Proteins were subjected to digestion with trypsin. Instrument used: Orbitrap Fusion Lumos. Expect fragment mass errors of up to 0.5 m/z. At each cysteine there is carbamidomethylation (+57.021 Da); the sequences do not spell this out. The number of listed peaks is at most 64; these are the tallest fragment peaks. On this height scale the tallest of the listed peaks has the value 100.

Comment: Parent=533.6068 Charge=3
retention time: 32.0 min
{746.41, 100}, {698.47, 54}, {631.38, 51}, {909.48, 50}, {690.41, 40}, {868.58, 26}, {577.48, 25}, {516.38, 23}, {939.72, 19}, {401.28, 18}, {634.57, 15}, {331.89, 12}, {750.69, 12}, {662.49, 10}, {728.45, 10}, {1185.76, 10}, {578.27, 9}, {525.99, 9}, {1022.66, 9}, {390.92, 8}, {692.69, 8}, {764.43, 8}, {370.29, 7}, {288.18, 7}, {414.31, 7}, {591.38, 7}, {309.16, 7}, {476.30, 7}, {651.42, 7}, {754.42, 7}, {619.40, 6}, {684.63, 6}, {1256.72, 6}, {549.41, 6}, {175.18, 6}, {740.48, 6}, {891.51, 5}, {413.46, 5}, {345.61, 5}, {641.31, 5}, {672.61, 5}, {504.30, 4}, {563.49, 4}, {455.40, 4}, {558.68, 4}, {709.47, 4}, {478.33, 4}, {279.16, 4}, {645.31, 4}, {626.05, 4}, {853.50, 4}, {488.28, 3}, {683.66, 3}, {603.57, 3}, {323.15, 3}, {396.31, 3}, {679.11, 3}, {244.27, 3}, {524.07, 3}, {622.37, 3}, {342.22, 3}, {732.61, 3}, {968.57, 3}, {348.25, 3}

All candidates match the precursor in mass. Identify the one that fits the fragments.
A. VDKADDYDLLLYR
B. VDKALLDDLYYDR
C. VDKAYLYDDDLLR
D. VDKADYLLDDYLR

The answer is C. b and y ions matched: 9 for A, 6 for B, 19 for C and 7 for D.

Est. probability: 99%
Annotation: 175.18 = y1, 288.18 = y2, 396.31 = b4-H2O, 401.28 = y3, 414.31 = b4, 455.40 = y7++, 516.38 = y4, 577.48 = b5, 631.38 = y5, 690.41 = b6, 728.45 = y6-H2O, 746.41 = y6, 750.69 = y12++, 853.50 = b7, 891.51 = y7-H2O, 909.48 = y7, 968.57 = b8, 1022.66 = y8, 1185.76 = y9, 1256.72 = y10